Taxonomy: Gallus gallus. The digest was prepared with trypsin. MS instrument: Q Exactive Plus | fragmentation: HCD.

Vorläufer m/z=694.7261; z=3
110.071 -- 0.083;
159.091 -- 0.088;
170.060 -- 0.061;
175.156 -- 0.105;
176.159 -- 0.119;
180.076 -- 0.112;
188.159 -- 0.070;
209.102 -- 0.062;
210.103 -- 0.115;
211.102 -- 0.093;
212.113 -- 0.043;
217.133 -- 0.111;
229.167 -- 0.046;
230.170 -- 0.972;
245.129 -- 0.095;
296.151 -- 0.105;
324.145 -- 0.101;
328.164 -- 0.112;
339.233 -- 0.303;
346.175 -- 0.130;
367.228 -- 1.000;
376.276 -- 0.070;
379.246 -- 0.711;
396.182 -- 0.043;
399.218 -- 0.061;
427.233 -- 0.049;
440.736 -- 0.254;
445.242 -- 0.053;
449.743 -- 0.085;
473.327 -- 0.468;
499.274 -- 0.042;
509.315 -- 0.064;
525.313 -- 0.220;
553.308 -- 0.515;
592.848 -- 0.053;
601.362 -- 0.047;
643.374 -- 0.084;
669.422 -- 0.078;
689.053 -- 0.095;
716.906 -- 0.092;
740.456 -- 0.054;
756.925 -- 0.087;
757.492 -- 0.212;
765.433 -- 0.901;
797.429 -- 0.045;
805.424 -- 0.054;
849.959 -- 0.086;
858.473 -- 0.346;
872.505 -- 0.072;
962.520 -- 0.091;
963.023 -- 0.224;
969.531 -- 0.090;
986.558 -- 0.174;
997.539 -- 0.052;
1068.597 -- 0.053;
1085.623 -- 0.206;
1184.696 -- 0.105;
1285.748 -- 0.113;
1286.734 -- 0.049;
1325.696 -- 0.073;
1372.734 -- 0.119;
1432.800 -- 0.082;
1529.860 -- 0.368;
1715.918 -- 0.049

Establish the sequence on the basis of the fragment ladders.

The 3+ precursor ion, m/z 694.7261, has neutral mass 2081.156 Da.

With water plus a proton (19.018) as the starting point, the y ladder from the C-terminus reads:
y1 376.276: +357.258 = K(+229.16)
y2 473.327: +97.051 = P
y 757.492: +284.165 = tentatively Q + R, order unknown
y 872.505: +115.013 = D
y 986.558: +114.053 = N
y 1085.623: +99.065 = V
y 1184.696: +99.073 = V
y 1285.748: +101.052 = T
y 1432.800: +147.052 = F
y 1529.860: +97.060 = P
From the end of the y ladder to the whole peptide (MH+): 552.30 = tentatively H + W, after taking off the terminal +229.16, order unknown

b series read N-terminus first; origin at a proton (1.007):
b1 367.228: +366.221 = H with the terminal +229.16
b2 553.308: +186.080 = W
b4 797.429: +244.121 = tentatively F + P, or L/I + M, order unknown
b6 997.539: +200.110 = tentatively L/I + S, or T + V, order unknown
b 1325.696: +328.157 = residues left unassigned

From these steps alone: [TMT6plex]-HWPFTVVND<284.165>PK[TMT6plex].

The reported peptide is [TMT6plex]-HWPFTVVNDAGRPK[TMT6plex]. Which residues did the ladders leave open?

- AGR: calculated 284.160, observed 284.165
Total: 2081.158 Da calculated, 2081.156 Da from the precursor.

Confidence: 0.99
Ions assigned:
- H immonium, 110.071
- W immonium, 159.091
- int PF-CO, 217.133
- whole tag, 230.170
- int PF, 245.129
- int PFT-H2O, 328.164
- a1, 339.233
- int PFT, 346.175
- b1, 367.228
- y1, 376.276
- y5(2+), 379.246
- b4(2+), 399.218
- b5-H2O(2+), 440.736
- int PFTV, 445.242
- b5(2+), 449.743
- y2, 473.327
- b6(2+), 499.274
- a2, 525.313
- b2, 553.308
- y9(2+), 592.848
- y10(2+), 643.374
- y4-NH3, 669.422
- precursor-NH3(3+), 689.053
- y11(2+), 716.906
- y5-NH3, 740.456
- y12-NH3(2+), 756.925
- y5, 757.492
- y12(2+), 765.433
- b4, 797.429
- b12(2+), 805.424
- y13-NH3(2+), 849.959
- y13(2+), 858.473
- y6, 872.505
- y7-NH3, 969.531
- y7, 986.558
- b6, 997.539
- y8-NH3, 1068.597
- y8, 1085.623
- y9, 1184.696
- y10, 1285.748
- b9, 1325.696
- y11, 1432.800
- y12, 1529.860
- y13, 1715.918